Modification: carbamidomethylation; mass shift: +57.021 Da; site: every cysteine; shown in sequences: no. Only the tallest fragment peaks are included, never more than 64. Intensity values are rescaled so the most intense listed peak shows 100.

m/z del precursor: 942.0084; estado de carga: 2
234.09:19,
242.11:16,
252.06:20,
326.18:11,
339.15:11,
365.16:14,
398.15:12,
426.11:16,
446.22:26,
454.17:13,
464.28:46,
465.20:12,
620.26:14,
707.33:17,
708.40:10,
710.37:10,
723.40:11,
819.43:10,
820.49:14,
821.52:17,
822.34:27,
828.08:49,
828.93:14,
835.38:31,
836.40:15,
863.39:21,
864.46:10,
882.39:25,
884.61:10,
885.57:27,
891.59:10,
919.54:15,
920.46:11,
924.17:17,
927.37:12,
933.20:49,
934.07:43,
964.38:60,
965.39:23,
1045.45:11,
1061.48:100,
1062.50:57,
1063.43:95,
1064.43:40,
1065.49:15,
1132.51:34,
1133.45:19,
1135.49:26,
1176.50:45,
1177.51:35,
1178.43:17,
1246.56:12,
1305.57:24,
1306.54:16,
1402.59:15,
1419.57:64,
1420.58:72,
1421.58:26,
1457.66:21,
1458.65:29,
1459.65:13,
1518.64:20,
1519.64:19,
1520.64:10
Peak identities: {"1063.43": "y9", "1419.57": "y12", "964.38": "y8", "828.08": "y14^2", "933.20": "parent-H2O^2", "464.28": "b4", "1176.50": "y10", "1064.43": "y9 iso1", "1177.51": "y10 iso1", "1132.51": "b10-NH3", "835.38": "y7", "885.57": "y15^2", "446.22": "b4-H2O", "1305.57": "y11", "965.39": "y8 iso1", "1518.64": "y13", "1519.64": "y13 iso1", "1133.45": "b10-NH3 iso1", "707.33": "b6", "821.52": "b14^2", "1306.54": "y11 iso1", "242.11": "y2", "836.40": "y7 iso1", "1402.59": "y12-NH3", "919.54": "b8", "365.16": "b3", "820.49": "b7", "620.26": "y5", "454.17": "y4", "465.20": "b4 iso1", "1246.56": "b11-NH3", "339.15": "y3-H2O", "920.46": "b8 iso1", "1045.45": "y9-H2O", "708.40": "b6 iso1", "710.37": "y12^2"}
Ranking:
1) IDK(+8.01)VNEIVETNR(+10.01)PDSK(+8.01), probability 99%
Elemental formula: C60[13C]18H133N15[15N]8O29
Calculated mass: 1882.0006 Da
Matched intensity: 59%
Source protein: 26S proteasome non-ATPase regulatory subunit 6 (PSMD6, Q15008)

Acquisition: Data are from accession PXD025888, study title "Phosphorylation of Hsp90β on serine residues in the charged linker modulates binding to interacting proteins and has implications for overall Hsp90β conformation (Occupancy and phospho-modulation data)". Taxon: Homo sapiens. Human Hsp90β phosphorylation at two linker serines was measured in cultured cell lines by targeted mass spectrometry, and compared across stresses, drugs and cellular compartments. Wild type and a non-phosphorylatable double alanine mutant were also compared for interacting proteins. Measurements were performed with Orbitrap Fusion as the instrument. MS2 resolution: low (0.5 m/z tolerance).